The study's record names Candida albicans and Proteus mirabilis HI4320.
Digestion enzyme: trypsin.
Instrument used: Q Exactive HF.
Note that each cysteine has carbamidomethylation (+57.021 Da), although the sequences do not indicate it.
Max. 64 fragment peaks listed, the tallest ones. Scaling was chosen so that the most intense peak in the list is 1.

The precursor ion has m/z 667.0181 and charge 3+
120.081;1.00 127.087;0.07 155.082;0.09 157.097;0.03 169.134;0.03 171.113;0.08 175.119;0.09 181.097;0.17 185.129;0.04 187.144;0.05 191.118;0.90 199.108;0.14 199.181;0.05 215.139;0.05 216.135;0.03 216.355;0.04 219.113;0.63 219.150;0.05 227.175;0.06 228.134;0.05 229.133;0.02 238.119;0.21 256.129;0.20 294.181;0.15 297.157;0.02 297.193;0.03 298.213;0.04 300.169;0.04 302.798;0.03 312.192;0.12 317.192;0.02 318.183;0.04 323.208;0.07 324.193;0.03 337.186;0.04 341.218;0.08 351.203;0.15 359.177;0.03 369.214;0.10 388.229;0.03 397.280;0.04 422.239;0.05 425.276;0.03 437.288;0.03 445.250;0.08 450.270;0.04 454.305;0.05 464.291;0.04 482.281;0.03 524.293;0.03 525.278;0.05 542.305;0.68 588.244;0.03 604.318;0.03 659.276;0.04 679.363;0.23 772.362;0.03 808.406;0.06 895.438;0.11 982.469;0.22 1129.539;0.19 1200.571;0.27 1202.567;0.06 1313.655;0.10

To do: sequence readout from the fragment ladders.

The precursor, m/z 667.0181 with charge state 3+, has neutral mass 1998.032 Da.

y series read C-terminus first; origin at water plus a proton (19.018):
y1 175.119: +156.101 = R
y3 317.192: +142.073 = tentatively A + A
y4 388.229: +71.037 = A
y5 445.250: +57.021 = G
y6 542.305: +97.055 = P
y7 679.363: +137.058 = H
y8 808.406: +129.043 = E
y9 895.438: +87.032 = S
y10 982.469: +87.031 = S
y11 1129.539: +147.070 = F
y12 1200.571: +71.032 = A
y13 1313.655: +113.084 = L/I
From the final y ion to the full peptide (MH+): 685.38 = a gap (residues unknown)

b ladder as read from the N-terminus, with a proton (1.007) as the base:
b2 219.113: +218.106 = possibly A + F
b3 318.183: +99.070 = V

Across the two ladders, b 318.183 to the complement of y 1313.655: 368.21 = a gap (residues unknown)

Combined: [218.106]V[368.21]LAFSSEHPGA[142.073]R. These steps give only the mass of each gap. Any L could be I.

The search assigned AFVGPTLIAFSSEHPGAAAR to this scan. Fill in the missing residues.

The gap of 218.106 is AF, calculated 218.106.
The gap of 368.21 is GPTL, calculated 368.206.
The gap of 142.073 is AA, calculated 142.074.
Whole peptide: calculated 1998.032 Da, measured 1998.032.

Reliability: 0.99
Peak identities: 120.081 is imm(F), 127.087 is internal-GP-CO, 155.082 is internal-GP, 157.097 is internal-VG, 171.113 is internal-PT-CO, 175.119 is y1, 181.097 is internal-PT-H2O, 185.129 is internal-IA, 187.144 is internal-TL-CO, 191.118 is a2, 199.108 is internal-PT, 199.181 is internal-LI-CO, 215.139 is internal-TL, 219.113 is b2, 227.175 is internal-LI, 238.119 is internal-GPT-H2O, 256.129 is internal-GPT, 294.181 is internal-PTL-H2O, 297.157 is internal-PGAA, 298.213 is internal-LIA, 300.169 is b3-H2O, 312.192 is internal-PTL, 317.192 is y3, 318.183 is b3, 369.214 is internal-GPTL, 388.229 is y4, 425.276 is internal-PTLI, 445.250 is y5, 525.278 is y6-NH3, 542.305 is y6, 679.363 is y7, 808.406 is y8, 895.438 is y9, 982.469 is y10, 1129.539 is y11, 1200.571 is y12, 1313.655 is y13